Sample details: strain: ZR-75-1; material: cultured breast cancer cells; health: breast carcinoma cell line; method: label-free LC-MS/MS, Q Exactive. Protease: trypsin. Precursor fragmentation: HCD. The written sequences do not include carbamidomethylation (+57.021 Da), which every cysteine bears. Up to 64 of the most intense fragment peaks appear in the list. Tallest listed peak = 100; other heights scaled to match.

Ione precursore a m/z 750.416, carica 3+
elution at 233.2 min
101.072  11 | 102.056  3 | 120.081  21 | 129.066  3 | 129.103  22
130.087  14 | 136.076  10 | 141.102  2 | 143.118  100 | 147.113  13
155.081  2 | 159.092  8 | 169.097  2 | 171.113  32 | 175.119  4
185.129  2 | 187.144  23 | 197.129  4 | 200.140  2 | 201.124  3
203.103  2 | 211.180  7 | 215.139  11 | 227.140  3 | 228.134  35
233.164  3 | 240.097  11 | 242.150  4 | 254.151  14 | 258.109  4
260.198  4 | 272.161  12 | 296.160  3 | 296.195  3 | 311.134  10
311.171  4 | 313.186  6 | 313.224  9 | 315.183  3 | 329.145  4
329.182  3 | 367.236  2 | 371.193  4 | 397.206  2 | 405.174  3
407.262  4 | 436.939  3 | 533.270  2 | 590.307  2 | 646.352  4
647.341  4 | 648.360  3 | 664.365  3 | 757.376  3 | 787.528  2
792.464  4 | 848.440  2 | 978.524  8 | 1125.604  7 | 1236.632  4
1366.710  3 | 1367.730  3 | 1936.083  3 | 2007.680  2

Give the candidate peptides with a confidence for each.
GIGLTLEQALQFWKQEFIK
Assignment confidence: 98%

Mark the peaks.
y1 +K (147.113); y2 +I (260.198); y3 +F (407.262); y5 +QE (664.365); y6 +K (792.464); y7 +W (978.524); y8 +F (1125.604); b2 +GI (171.113); b3 +G (228.134); y1-H2O (129.103); y1-NH3 (130.087); y5-H2O (646.352); y5-NH3 (647.341); y9-NH3 (1236.632); a2 (143.118); a3 (200.140); int AL (185.129); int LT-CO (187.144); int LT-H2O (197.129); int LT (215.139); int EQ-H2O (240.097); int LQ (242.150); int GLT-H2O (254.151); int EQ (258.109); int GLT (272.161); int EQA-H2O (311.134); int QAL (313.186); int WK (315.183); int EQA (329.145); int LEQ (371.193); int QEF (405.174); int KQEF (533.270); int QFWK (590.307); Imm-Q (101.072); Imm-E (102.056); Imm-F (120.081); Imm-W (159.092)

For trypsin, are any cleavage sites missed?
The peptide has 1, after K14.